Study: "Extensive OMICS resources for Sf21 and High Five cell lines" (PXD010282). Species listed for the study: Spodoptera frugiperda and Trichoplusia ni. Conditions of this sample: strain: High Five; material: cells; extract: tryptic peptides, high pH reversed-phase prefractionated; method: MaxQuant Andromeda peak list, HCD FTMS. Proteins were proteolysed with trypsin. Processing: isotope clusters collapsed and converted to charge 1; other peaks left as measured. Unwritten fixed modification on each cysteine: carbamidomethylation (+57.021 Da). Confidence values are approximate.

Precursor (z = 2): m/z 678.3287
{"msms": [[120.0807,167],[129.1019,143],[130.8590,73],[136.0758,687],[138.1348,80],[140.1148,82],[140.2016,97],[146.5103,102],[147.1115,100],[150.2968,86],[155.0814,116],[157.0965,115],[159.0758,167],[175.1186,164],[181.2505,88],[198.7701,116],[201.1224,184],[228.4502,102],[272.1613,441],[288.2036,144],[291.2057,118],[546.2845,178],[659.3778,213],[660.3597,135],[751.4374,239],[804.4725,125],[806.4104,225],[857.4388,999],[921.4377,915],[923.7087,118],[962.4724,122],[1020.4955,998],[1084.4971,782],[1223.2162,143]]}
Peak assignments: y7-CH4SO = 857.4388, y8-CH4SO = 1020.4955, y7 = 921.4377, y8 = 1084.4971, immonium Y = 136.0758, b3 = 272.1613, y6 = 806.4104, y5 = 659.3778, y4 = 546.2845, b2 = 159.0758, y1 = 175.1186, y2 = 288.2036
Candidates, best first:
1. TGLYDM[+15.9949]IEELR [99%]
PTMs: oxidation on M6
Elemental formula: C58H94N14O21S
Monoisotopic mass: 1354.6439 Da
Mass error: -0.8 ppm
Share of listed intensity explained: 69%
Bond coverage: 8 of 10
Protein: Protein diaphanous isoform X1 (LOC113502281, A0A7E5WFW2)